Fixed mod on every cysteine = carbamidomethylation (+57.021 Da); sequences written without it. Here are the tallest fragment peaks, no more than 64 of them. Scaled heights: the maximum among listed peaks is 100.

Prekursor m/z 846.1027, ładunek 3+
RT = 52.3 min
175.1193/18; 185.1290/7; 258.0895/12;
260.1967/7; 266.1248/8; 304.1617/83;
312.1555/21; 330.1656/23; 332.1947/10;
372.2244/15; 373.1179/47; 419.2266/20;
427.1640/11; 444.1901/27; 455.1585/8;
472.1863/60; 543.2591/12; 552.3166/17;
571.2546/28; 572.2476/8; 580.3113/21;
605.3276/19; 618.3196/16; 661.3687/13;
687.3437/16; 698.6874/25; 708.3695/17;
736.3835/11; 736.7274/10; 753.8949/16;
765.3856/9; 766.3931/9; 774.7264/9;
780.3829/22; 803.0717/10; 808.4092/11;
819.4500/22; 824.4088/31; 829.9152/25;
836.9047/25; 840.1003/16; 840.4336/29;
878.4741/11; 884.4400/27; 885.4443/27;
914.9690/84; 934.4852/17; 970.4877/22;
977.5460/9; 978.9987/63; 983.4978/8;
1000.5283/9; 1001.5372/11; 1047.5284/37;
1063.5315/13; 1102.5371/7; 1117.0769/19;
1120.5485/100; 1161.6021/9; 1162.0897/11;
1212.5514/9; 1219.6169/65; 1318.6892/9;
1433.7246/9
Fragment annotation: y_1 at 175.12, y_2 at 304.16, y_12^2 at 687.34, y_13^2 at 780.38, y_14^2 at 829.92, y_16^2 at 914.97, y_17^2 at 979.00, y_18^2 at 1047.53, y_19^3 at 736.38, y_20^3 at 774.73, b_3 at 330.17, b_5 at 580.31, b_6 at 708.37, b_7 at 765.39, b_8 at 878.47, b_9 at 977.55, b_20^2 at 1117.08, y_8-17 at 983.50, y_17-17^2 at 970.49, b_3-18 at 312.16, b_15-18^2 at 808.41, a_5 at 552.32, p-18^3 at 840.10, p-17^3 at 840.43, int(HQ) at 266.12
Leading candidate: LTDLHQGIVWGTNTPQTVRDER (99%)
Mods: none
Monoisotopic mass: 2535.2830 Da
Intensity explained: 44%
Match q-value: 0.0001
Protein: UDP-sulfoquinovose synthase, plastid (Esi_0076_0039, D8LSQ1)
Species: Ectocarpus siliculosus
Measured neutral mass: 2535.286 Da
Apparently also in the isolation window: CPDVVGEDTISVSGGAK (2+, m/z 845.90): b_2 at 258.09, y_4 at 332.19, b_3 at 373.12, y_5 at 419.23, b_4 at 472.19, b_5 at 571.25, y_7 at 605.33, y_10 at 934.49, y_11 at 1063.53, y_12 at 1120.55, y_13 at 1219.62, y_14 at 1318.69

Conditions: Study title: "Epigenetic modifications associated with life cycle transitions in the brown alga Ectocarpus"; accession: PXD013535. Derived from Ectocarpus siliculosus. Conditions of this sample: strain: Ec32; material: histones from isolated nuclei; extract: acid-extracted histones, SDS-PAGE gel band, protease digest. The digesting enzyme was trypsin. Mass spectrometer Q Exactive HF-X, fragmentation HCD.